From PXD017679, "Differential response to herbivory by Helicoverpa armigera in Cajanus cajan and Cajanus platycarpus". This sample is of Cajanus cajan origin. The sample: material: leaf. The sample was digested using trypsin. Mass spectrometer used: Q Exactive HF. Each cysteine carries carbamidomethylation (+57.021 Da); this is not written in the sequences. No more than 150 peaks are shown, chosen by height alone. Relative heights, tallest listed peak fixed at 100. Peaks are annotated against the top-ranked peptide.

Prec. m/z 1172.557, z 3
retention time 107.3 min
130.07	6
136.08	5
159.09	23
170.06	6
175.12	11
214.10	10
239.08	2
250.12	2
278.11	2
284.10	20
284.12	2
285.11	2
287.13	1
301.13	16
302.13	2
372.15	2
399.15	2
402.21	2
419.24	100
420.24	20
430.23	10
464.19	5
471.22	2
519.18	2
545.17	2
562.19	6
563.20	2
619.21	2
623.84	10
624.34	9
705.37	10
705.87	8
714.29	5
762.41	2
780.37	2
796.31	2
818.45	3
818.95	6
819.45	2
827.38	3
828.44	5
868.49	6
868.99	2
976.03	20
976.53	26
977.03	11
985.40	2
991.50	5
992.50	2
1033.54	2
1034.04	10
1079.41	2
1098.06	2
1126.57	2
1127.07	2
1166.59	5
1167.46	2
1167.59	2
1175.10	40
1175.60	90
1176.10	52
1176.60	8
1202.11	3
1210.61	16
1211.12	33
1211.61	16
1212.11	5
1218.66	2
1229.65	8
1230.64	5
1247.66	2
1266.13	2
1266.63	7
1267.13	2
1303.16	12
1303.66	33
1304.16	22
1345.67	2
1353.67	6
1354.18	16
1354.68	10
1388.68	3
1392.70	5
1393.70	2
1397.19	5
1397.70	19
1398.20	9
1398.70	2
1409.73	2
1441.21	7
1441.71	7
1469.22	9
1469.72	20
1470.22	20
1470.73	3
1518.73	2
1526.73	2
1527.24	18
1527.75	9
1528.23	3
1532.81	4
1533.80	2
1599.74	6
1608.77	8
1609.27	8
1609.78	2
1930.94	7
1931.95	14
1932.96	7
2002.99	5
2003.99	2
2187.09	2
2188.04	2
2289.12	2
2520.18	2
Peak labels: 136.08: imm Y; 159.09: imm W; 175.12: y(1); 250.12: int(NY-CO); 278.11: int(NY); 284.10: b(2)-NH3; 284.12: int(PGE); 285.11: b(2)-NH3+i; 287.13: int(TGQ); 301.13: b(2); 302.13: b(2)+i; 399.15: int(PGED); 402.21: y(3)-NH3; 419.24: y(3); 420.24: y(3)+i; 464.19: b(3); 562.19: b(4)-NH3; 563.20: b(4)-NH3+i; 619.21: b(5)-NH3; 623.84: y(10)^2; 624.34: y(10)^2+i; 705.37: y(11)^2; 705.87: y(11)^2+i; 818.45: y(13)^2; 976.03: y(16)^2; 976.53: y(16)^2+i; 977.03: y(16)^2+2i; 1033.54: y(17)^2; 1079.41: b(10)-NH3; 1098.06: y(18)^2; 1126.57: y(19)^2; 1127.07: y(19)^2+i; 1166.59: y(20)-NH3^2; 1167.46: b(11); 1175.10: y(20)^2; 1175.60: y(20)^2+i; 1176.10: y(20)^2+2i; 1176.60: y(20)^2+3i; 1202.11: y(21)-NH3^2; 1210.61: y(21)^2; 1211.12: y(21)^2+i; 1211.61: y(21)^2+2i; 1212.11: y(21)^2+3i; 1229.65: y(10)-NH3; 1230.64: y(10)-NH3+i; 1266.13: y(22)-NH3^2; 1266.63: y(22)-NH3^2+i; 1267.13: y(22)-NH3^2+2i; 1303.16: y(23)^2; 1303.66: y(23)^2+i; 1304.16: y(23)^2+2i; 1353.67: y(24)^2; 1354.18: y(24)^2+i; 1354.68: y(24)^2+2i; 1388.68: y(25)-NH3^2; 1392.70: y(11)-NH3; 1393.70: y(11)-NH3+i; 1397.19: y(25)^2; 1409.73: y(11); 1469.22: y(27)^2; 1469.72: y(27)^2+i; 1470.22: y(27)^2+2i; 1470.73: y(27)^2+3i; 1526.73: y(28)^2; 1599.74: y(29)-NH3^2
Sequence: WNYDGSSTGQAPGEDSEVIIYPQAIFRDPFR
Match probability: 99%
Modified residues: none
Calculated mass: 3514.6430 Da
Intensity explained: 76%
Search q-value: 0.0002
Measured neutral mass: 3514.649 Da